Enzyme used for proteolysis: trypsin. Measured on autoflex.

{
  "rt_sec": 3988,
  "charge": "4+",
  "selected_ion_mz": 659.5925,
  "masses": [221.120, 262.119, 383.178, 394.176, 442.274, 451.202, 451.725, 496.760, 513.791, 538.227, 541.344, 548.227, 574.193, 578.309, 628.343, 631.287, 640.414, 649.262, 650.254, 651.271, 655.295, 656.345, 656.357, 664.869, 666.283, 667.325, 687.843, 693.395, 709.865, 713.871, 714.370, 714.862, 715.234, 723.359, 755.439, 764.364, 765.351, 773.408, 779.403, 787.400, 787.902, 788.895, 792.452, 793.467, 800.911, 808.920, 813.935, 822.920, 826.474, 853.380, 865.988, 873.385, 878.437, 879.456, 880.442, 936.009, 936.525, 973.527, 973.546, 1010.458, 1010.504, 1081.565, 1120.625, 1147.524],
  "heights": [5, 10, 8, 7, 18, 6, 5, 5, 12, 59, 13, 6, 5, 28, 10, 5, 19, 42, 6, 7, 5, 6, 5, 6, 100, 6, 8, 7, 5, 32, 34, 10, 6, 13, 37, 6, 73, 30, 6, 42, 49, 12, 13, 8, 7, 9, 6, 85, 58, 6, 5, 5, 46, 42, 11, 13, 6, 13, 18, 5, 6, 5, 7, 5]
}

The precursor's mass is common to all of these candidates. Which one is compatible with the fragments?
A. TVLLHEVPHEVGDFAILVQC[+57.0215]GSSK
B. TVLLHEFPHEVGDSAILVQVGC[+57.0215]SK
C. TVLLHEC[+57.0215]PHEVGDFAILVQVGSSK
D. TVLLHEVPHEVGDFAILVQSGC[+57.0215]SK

Candidate D, TVLLHEVPHEVGDFAILVQSGC[+57.0215]SK.

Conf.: 0.99
Fragment assignments: y7^2 383.18 | y3 394.18 | y4 451.20 | b9^2 513.79 | y5 538.23 | b10^2 578.31 | y6-NH3 649.26 | b12^2 656.36 | y6 666.28 | b6 693.40 | b13^2 713.87 | b13^2 iso1 714.37 | y7 765.35 | b14^2 787.40 | b14^2 iso1 787.90 | b7 792.45 | b15^2 822.92 | y8 878.44 | b16^2 879.46 | b17^2 936.01 | y9-H2O 973.53